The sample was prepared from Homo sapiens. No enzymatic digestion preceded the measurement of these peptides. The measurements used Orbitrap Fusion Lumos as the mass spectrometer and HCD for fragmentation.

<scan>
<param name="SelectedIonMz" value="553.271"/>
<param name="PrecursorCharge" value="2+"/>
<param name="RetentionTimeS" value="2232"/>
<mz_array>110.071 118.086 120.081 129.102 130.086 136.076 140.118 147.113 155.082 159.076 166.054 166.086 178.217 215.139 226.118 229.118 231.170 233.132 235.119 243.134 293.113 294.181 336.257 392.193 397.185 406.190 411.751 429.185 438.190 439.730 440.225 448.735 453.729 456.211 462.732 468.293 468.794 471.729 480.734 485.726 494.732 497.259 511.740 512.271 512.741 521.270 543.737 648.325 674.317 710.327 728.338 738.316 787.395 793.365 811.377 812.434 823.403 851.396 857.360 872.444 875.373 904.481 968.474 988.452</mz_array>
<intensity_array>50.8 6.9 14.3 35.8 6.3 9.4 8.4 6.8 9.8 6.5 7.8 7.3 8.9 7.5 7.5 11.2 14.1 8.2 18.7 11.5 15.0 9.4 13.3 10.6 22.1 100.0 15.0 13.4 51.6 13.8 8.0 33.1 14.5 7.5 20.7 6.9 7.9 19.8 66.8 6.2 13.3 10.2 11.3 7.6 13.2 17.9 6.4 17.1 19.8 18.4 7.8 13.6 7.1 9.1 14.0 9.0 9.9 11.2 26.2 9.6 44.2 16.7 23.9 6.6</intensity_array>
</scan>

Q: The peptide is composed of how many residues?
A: Its length is 9 residues.

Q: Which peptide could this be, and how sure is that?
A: HPKYSDM[+15.9949]IV (99%)

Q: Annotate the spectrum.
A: 118.086 is y1+ +V; 231.170 is y2+ +I; 968.474 is y8+; 235.119 is b2+ +HP; 728.338 is b6+; 875.373 is b7+ +M[+15.9949]; 438.190 is b7++; 988.452 is b8+ +I; 494.732 is b8++; 904.481 is y8-CH4SO+; 710.327 is b6-H2O+; 811.377 is b7-CH4SO+; 857.360 is b7-H2O+; 429.185 is b7-H2O++; 485.726 is b8-H2O++; 521.270 is p-CH4SO++; 738.316 is internal PKYSDM[+15.9949]; 110.071 is imm(H); 136.076 is imm(Y)